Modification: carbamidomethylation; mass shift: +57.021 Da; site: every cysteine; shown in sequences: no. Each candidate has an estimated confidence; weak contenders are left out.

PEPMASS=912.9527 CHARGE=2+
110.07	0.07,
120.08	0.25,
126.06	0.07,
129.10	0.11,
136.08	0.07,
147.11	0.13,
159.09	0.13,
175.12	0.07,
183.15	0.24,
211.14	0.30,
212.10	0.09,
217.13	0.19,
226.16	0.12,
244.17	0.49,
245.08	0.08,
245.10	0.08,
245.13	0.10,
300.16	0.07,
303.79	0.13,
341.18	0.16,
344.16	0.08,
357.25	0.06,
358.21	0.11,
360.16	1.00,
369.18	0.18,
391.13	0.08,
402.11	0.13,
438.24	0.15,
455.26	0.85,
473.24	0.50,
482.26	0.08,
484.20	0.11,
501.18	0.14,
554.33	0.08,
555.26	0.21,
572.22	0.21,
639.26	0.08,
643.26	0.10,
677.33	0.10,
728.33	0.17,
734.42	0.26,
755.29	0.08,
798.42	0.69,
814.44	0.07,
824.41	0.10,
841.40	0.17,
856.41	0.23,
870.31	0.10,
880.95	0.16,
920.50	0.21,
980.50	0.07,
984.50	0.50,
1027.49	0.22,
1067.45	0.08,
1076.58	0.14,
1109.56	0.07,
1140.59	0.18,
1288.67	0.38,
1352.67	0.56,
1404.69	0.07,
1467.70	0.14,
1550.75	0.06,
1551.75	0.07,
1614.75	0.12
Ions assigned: 147.11 y1, 244.17 y2, 455.26 y4, 554.33 y5, 798.42 y7, 984.50 y8, 1140.59 y10, 1352.67 y12, 856.41 y15(2+), 211.14 b2, 358.21 b3, 473.24 b4, 841.40 b8, 1027.49 b9, 1467.70 b13, 129.10 y1-H2O, 226.16 y2-H2O, 341.18 y3-NH3, 438.24 y4-NH3, 734.42 y7-CH4SO, 920.50 y8-CH4SO, 1076.58 y10-CH4SO, 1288.67 y12-CH4SO, 1550.75 y14-CH4SO, 824.41 y15-CH4SO(2+), 183.15 a2, 880.95 precursor-CH4SO(2+), 212.10 int(PN), 217.13 int(PF-CO), 245.10 int(PM[Oxidation]), 245.13 int(PF), 344.16 int(PM[Oxidation]V), 360.16 int(PFD), 369.18 int(PDGV), 555.26 int(PDGVW), 120.08 immonium F, 159.09 immonium W, 1551.75 y14-CH4SO M+1
Rank 1: IPFDPDGVWPM[Oxidation]VPNPK [99%]
Modifications: oxidation on M11 | Monoisotopic mass: 1823.8916 Da | Protein match: Uncharacterized protein LOC116294985 (LOC116294985, A0A6P8I0Y9) | Protein positions: 999-1014 | Observed mass: 1823.891 Da

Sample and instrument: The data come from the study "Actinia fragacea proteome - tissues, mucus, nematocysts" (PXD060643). The biological source of the sample is Actinia fragacea. Sample details: extract: SDT buffer protein extract, trypsin digest. enzyme=trypsin. Fragmentation by HCD; spectra measured on Q Exactive HF.